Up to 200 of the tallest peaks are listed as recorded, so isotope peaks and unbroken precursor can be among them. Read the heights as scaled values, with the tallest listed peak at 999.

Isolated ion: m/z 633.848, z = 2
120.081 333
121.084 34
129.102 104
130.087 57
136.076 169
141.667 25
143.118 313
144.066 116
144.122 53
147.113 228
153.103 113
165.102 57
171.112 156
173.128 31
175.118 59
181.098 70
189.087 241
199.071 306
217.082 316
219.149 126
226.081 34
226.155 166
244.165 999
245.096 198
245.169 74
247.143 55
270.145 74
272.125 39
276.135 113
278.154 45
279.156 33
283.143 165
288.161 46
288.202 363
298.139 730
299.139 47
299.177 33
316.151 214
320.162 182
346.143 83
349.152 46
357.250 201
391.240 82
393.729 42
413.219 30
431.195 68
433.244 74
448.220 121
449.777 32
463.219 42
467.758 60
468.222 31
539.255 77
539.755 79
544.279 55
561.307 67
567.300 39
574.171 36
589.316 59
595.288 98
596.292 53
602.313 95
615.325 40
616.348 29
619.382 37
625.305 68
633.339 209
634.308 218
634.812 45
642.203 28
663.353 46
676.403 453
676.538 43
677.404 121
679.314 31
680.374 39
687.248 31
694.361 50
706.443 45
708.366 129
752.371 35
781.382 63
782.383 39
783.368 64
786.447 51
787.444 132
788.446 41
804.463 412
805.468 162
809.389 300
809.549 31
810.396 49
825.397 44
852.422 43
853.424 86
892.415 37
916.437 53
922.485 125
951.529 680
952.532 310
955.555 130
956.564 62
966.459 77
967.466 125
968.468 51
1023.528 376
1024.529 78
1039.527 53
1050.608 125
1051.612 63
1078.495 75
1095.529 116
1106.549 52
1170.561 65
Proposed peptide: DTVFQGYVIPK
Probability: 0.90
Chemical formula: C60H91N13O17
Matched intensity: 53%
Protein match: Cytochrome P450 2E1 (Cyp2e1, P05182)
Location: 375-385
Species: Rattus norvegicus
Precursor neutral mass: 1265.681 Da
Stretches of unproven order: D1-T2, Y7-V8
Marked peaks:
147.113: y1 +K
244.165: y2 +P
357.250: y3 +I
619.382: y5 +YV
676.403: y6 +G
804.463: y7 +Q
951.529: y8 +F
1050.608: y9 +V
217.082: b2 +DT
316.151: b3 +V
463.219: b4 +F
129.102: y1-H2O
130.087: y1-NH3
226.155: y2-H2O
467.758: y8-NH3 2+
199.071: b2-H2O
298.139: b3-H2O
892.415: b8-H2O
189.087: a2
219.149: int. VF-CO
247.143: int. VF
276.135: int. FQ
320.162: int. GYV
349.152: int. QGY
433.244: int. GYVI
448.220: int. QGYV
120.081: imm F
136.076: imm Y
121.084: imm F 13C
245.169: y2 13C
677.404: y6 13C
805.468: y7 13C
952.532: y8 13C
1051.612: y9 13C
Probably co-isolated: PM(ox)TLGYWDIR, 2+, precursor 634.31. Ions: y1 175.118, b2 245.096, y2 288.202, b3 346.143, b6 679.314, y5 752.371, y6 809.389, y8 1023.528, y9 1170.561

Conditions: Organism(s): Rattus norvegicus. Experimental condition: strain: BXH6 recombinant inbred; material: liver; genotype: Tuft1 nonsense mutant. Proteins were cut into peptides with trypsin. The spectra come from Orbitrap Exploris 480, and fragmentation was by HCD.